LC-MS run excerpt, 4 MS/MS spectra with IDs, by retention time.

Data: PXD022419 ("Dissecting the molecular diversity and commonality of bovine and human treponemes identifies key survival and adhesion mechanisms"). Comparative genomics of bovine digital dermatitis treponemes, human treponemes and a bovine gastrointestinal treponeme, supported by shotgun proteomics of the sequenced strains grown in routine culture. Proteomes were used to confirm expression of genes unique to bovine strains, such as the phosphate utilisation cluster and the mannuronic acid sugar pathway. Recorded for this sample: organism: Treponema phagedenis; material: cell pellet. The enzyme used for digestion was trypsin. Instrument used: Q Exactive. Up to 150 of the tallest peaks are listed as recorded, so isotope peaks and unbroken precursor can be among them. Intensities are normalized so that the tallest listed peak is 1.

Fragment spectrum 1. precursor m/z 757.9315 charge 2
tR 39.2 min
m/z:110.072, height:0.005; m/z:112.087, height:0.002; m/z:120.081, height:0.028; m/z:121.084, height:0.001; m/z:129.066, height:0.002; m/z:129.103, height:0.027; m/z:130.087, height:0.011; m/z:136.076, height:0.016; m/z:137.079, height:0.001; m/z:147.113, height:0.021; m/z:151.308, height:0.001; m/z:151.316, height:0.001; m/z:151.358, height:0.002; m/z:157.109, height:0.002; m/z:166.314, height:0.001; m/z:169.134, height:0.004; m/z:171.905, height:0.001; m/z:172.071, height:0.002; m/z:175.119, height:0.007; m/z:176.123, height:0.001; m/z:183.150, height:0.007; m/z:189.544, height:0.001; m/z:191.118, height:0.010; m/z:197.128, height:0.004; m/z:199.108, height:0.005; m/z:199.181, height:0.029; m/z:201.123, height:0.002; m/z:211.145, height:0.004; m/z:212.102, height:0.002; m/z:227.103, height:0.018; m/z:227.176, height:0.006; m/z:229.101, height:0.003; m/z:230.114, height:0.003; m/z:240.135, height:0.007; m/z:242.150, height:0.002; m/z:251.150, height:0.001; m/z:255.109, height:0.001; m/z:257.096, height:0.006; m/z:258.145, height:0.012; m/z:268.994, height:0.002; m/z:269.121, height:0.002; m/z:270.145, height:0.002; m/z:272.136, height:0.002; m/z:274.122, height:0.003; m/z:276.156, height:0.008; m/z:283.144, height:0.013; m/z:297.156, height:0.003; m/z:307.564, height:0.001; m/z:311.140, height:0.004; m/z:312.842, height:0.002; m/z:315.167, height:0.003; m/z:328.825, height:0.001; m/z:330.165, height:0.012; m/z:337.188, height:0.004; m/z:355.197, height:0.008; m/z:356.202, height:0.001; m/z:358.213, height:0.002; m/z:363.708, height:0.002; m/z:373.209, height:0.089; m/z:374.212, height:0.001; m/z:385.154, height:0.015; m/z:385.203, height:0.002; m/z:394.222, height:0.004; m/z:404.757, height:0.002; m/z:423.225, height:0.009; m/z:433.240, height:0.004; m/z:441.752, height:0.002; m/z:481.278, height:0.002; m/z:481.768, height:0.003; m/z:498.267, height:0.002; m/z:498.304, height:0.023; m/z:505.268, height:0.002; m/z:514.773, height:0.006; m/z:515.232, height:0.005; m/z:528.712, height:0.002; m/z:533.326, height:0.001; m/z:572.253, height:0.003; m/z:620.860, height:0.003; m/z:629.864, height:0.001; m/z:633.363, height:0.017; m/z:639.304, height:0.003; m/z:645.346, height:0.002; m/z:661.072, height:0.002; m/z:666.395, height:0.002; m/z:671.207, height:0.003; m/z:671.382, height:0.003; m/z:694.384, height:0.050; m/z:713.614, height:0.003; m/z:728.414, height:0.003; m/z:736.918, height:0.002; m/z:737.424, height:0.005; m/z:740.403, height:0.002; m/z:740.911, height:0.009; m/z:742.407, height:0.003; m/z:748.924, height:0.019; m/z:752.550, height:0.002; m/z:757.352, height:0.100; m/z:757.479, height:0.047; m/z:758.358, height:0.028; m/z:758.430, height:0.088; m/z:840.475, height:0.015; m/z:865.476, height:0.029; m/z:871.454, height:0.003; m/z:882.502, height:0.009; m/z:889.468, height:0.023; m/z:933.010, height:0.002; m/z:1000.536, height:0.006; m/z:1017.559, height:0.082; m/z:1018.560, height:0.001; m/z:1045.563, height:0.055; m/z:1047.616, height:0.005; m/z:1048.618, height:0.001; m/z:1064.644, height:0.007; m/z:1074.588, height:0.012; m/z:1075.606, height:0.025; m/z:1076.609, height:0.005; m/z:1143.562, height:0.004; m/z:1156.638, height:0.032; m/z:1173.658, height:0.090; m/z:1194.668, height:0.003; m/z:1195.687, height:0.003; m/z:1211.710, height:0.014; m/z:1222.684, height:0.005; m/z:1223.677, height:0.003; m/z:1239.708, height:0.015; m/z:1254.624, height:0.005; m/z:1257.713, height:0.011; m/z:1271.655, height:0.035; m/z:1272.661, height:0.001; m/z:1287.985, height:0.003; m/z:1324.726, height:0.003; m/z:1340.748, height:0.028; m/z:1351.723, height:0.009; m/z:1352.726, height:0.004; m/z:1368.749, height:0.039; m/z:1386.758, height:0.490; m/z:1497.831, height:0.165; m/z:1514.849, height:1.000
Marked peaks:
147.11  y1
276.16  y2
423.23  y3
633.36  y5
1017.56  y8
1173.66  y9
227.18  b2
498.30  b4
882.50  b7
441.75  b7(2+)
1239.71  b10
1368.75  b11
129.10  y1-18
130.09  y1-17
258.15  y2-18
1000.54  y8-17
1156.64  y9-17
1271.66  y10-17
481.28  b4-17
865.48  b7-17
433.24  b7-17(2+)
481.77  b8-17(2+)
1075.61  b9-17
1222.68  b10-17
1351.72  b11-17
199.18  a2
1211.71  a10
1340.75  a11
748.92  prec-18(2+)
1514.85  prec
112.09  imm R-17
120.08  imm F
121.08  imm F+i
1018.56  y8+i
1076.61  b9-17+i
1223.68  b10-17+i
1272.66  y10-17+i
1352.73  b11-17+i
Sequences that fit:
#1 LIDRPMRPLFEK, 0.90
Calculated monoisotopic mass: 1513.8439 Da | Order not shown by the fragments: P5-R7, P8-L9

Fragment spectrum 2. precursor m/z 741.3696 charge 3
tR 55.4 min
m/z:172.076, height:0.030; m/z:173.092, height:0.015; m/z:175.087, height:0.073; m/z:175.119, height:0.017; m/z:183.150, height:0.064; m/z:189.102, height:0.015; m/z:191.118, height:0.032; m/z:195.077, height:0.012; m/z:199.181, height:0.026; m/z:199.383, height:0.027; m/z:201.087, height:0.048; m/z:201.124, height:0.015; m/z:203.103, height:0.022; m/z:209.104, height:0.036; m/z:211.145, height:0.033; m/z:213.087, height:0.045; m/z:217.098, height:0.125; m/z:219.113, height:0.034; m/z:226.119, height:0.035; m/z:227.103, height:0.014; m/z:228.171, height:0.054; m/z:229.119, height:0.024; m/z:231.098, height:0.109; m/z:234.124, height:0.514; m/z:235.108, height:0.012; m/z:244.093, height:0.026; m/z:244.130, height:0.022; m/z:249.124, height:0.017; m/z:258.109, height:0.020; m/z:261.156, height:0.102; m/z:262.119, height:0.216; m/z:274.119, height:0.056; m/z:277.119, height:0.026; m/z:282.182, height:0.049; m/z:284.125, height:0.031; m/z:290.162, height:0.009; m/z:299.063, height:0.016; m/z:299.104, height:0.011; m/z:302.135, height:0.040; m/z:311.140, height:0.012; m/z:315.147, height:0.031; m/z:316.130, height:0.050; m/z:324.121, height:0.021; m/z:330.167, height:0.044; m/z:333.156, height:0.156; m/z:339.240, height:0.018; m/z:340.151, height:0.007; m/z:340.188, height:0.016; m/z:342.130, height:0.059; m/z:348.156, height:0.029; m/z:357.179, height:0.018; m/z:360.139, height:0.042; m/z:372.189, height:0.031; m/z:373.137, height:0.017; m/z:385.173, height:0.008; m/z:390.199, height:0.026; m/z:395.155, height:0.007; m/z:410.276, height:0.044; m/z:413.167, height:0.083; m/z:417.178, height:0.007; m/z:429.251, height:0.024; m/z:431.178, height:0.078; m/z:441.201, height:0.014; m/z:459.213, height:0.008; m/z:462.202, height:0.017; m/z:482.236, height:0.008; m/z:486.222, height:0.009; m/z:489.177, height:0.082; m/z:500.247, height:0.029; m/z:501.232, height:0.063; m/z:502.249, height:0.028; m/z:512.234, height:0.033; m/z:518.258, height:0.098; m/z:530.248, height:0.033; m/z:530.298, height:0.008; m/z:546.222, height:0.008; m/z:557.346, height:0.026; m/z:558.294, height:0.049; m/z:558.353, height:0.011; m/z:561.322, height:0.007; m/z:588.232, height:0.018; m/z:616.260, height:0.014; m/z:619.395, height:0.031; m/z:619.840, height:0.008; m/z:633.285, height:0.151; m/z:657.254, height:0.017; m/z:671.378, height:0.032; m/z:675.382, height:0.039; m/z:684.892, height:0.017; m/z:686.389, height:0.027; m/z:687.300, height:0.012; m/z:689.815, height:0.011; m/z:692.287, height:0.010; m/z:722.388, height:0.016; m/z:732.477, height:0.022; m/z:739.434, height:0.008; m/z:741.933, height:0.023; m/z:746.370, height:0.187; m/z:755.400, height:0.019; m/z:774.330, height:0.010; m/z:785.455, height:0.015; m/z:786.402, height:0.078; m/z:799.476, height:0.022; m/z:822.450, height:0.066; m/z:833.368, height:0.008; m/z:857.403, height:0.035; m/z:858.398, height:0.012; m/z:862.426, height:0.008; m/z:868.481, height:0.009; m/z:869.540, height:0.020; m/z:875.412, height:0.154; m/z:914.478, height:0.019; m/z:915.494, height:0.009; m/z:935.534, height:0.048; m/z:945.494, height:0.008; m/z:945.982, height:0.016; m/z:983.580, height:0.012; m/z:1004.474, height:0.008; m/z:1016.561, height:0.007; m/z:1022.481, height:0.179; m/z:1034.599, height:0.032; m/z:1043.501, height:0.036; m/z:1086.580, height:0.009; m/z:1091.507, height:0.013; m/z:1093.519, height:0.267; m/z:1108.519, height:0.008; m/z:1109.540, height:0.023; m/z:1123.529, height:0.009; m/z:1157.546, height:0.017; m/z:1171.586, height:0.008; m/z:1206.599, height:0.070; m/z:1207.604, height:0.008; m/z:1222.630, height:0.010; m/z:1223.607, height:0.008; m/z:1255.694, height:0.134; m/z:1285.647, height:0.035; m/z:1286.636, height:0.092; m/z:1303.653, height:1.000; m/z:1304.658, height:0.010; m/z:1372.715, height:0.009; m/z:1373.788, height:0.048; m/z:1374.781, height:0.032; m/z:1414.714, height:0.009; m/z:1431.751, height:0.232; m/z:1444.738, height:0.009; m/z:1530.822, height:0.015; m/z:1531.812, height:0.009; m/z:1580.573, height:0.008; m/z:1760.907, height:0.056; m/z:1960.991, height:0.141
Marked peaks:
261.16  y2
390.20  y3
518.26  y4
633.29  y5
746.37  y6
875.41  y7
1022.48  y8
1093.52  y9
1206.60  y10
1303.65  y11
1431.75  y12
1530.82  y13
1760.91  y15
1960.99  y17
262.12  b2
333.16  b3
462.20  b4
692.29  b6
244.13  y2-17
372.19  y3-18
500.25  y4-18
501.23  y4-17
616.26  y5-17
857.40  y7-18
1004.47  y8-18
1285.65  y11-18
1286.64  y11-17
1414.71  y12-17
315.15  b3-18
316.13  b3-17
546.22  b5-17
774.33  b7-17
234.12  a2
173.09  int. AE-28
183.15  int. PI-28
191.12  int. FA-28
201.09  int. AE
201.12  int. EV-28
203.10  int. ET-28
211.15  int. PI
213.09  int. ET-18
219.11  int. FA
228.17  int. VK
229.12  int. EV
231.10  int. ET
244.09  int. DQ
249.12  int. FE-28
258.11  int. QE
277.12  int. FE
282.18  int. PIA
284.13  int. AET-18
302.14  int. AET
330.17  int. TEV
339.24  int. KPI
342.13  int. ETE-18
348.16  int. FAE
357.18  int. LDQ
360.14  int. ETE
373.14  int. DQE
410.28  int. KPIA
429.25  int. PIAF
431.18  int. AETE
459.21  int. ETEV
486.22  int. ELDQ
558.29  int. PIAFE
671.38  int. PIAFEL
858.40  y7-18+i
1207.60  y10+i
1304.66  y11+i
1531.81  y13+i
Sequences that fit:
#1 NFAETEVKPIAFELDQENK, 0.99
Calculated monoisotopic mass: 2221.0903 Da | Order not shown by the fragments: N1-F2, T5-E6, N18-K19

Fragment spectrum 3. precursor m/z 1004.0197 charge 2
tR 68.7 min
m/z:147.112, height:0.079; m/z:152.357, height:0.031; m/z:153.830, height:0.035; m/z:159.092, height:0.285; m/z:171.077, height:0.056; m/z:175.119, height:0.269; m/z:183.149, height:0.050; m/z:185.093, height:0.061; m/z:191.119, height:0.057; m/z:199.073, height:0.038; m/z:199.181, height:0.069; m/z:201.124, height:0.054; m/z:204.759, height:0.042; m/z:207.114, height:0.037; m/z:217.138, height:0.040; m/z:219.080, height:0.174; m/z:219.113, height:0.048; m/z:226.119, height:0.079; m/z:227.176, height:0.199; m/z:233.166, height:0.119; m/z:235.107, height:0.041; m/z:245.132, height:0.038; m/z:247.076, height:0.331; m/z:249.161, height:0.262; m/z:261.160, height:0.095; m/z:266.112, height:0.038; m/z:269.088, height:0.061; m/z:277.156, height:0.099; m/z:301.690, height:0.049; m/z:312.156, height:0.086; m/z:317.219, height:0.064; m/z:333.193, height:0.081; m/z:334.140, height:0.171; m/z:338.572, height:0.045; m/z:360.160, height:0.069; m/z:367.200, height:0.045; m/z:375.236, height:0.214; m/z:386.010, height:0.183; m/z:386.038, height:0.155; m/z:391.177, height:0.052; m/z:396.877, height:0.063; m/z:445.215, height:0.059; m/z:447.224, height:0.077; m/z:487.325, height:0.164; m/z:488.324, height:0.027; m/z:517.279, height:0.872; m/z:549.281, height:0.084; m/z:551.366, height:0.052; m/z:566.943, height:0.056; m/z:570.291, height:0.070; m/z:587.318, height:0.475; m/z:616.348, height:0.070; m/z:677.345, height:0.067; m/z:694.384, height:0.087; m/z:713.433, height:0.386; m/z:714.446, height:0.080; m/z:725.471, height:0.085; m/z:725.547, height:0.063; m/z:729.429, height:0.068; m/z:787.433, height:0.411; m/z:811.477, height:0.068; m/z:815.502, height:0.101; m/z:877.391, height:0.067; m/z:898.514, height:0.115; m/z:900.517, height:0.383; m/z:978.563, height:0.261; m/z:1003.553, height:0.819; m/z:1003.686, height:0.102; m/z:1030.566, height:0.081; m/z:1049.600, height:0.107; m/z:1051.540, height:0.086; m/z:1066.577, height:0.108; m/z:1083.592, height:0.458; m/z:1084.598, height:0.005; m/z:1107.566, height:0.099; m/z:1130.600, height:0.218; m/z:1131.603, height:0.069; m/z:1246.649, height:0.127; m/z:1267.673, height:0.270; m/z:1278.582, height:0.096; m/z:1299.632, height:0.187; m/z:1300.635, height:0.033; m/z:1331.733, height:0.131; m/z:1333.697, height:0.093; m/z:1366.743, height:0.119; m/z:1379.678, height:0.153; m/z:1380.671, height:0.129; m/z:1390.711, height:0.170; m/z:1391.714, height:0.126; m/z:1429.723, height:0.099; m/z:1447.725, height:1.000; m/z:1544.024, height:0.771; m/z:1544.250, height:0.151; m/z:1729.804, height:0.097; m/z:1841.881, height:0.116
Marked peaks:
147.11  y1
317.22  y3
487.33  y5
714.45  y7
815.50  y8
978.56  y9
1049.60  y10
1267.67  y12
1366.74  y13
277.16  b2
249.16  a2
488.32  y5+i
Sequences that fit:
#1 IYYSNVSMAYTNIGIGLK, 0.90
Calculated monoisotopic mass: 2006.0183 Da | Order not shown by the fragments: I1-Y2, Y3-N5, S7-M8, N12-I13, G14-I15, G16-L17

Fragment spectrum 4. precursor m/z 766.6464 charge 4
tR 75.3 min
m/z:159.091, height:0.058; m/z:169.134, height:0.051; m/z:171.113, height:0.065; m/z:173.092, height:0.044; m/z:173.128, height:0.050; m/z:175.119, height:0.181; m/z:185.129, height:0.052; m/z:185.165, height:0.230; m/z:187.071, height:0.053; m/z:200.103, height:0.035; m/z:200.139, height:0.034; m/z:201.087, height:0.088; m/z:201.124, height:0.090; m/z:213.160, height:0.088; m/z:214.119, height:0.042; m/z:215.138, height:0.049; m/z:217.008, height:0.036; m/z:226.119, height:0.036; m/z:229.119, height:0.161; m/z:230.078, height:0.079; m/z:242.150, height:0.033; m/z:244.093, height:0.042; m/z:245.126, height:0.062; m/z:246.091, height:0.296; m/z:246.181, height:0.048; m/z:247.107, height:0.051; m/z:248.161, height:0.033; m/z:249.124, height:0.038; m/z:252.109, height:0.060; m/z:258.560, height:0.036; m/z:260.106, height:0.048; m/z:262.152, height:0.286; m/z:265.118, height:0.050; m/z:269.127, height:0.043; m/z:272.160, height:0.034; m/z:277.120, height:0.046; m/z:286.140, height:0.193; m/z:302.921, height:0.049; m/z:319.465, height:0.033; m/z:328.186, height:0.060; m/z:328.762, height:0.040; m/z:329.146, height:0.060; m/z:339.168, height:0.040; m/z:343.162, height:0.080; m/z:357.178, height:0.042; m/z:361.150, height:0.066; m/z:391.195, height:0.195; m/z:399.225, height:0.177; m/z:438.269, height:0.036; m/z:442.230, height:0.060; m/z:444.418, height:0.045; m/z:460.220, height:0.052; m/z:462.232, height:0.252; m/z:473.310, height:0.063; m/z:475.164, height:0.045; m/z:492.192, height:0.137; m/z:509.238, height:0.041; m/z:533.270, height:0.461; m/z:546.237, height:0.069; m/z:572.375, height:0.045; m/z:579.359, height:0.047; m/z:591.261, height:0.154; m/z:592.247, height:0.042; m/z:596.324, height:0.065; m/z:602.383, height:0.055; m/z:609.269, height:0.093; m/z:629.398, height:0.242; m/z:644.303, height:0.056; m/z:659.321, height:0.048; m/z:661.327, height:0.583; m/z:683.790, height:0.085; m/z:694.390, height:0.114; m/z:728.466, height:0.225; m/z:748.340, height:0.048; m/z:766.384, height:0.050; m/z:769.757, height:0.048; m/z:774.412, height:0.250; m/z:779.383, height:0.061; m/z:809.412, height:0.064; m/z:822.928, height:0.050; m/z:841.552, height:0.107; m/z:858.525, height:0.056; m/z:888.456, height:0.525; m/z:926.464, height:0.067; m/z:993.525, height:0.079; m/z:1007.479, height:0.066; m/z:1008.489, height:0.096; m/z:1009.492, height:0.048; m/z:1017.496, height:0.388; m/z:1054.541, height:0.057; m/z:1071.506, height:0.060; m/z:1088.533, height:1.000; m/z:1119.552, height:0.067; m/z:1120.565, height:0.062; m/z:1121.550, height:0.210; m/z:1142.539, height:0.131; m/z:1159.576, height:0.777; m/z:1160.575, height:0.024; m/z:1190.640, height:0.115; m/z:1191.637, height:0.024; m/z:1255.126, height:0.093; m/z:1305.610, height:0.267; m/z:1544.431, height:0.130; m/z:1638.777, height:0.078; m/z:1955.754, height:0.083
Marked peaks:
175.12  y1
579.36  y4
694.39  y5
809.41  y6
1119.55  y8
1305.61  y10
1638.78  y13
1121.55  y18(2+)
1255.13  y21(2+)
213.16  b2
442.23  b4
1054.54  b19(2+)
644.30  y10-18(2+)
185.17  a2
1120.57  y8+i
Sequences that fit:
#1 LVNDLPGLPQLHQSFVGEYFDDLYKR, 0.90
Calculated monoisotopic mass: 3062.5502 Da | Order not shown by the fragments: L1-V2, N3-D4, P6-L8, P9-Q13, S14-V16, G17-E18, L23-K25